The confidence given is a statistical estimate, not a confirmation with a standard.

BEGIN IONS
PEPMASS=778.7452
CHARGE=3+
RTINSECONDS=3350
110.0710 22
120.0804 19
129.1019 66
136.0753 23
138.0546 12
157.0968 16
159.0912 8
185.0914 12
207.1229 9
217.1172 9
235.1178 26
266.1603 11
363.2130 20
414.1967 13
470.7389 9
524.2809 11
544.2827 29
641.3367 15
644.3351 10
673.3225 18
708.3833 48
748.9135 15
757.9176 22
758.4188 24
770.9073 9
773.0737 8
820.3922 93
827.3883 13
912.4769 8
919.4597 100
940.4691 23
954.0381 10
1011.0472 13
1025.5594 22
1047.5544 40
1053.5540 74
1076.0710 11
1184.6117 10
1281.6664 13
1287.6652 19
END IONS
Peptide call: SPEDLERLLPHKVFEGNRPT
P(correct): 0.99
Modifications: none
Theoretical neutral mass: 2333.2128 Da
Precursor mass error: +0.4 ppm
Intensity explained: 85%
Protein's organism: Homo sapiens
Order not shown by the fragments: S1-P2, D4-R7, G16-R18, P19-T20
Fragment matches: 919.4597 y8 | 820.3922 y7 | 1053.5540 b9 | 708.3833 b12^2 | 1047.5544 y9 | 544.2827 y5 | 235.1178 internal PH | 758.4188 b13^2+i | 940.4691 b8 | 110.0710 Imm-H | 1025.5594 a9 | 757.9176 b13^2 | 363.2130 internal PHK | 1287.6652 b11 | 120.0804 Imm-F | 673.3225 y6 | 157.0968 a2 | 641.3367 y11^2 | 748.9135 b13-18^2 | 1281.6664 y11 | 827.3883 b7 | 414.1967 b7^2 | 1011.0472 y17^2 | 185.0914 b2 | 266.1603 internal HK | 524.2809 y9^2 | 1184.6117 y10 | 644.3351 b11^2 | 217.1172 y2 | 207.1229 internal PH-28 | 470.7389 b8^2 | 773.0737 p-17^3 | 912.4769 a8

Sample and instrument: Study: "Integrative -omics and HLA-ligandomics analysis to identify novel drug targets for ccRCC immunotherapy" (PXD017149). Sample organism: Homo sapiens. Sample details: material: tumor tissue; clinical group: clear cell renal cell carcinoma; extract: HLA class II peptides (Tü39 and L243 immunoprecipitation). Protease: none. Peptides were fragmented with HCD and the spectra were recorded on LTQ Orbitrap.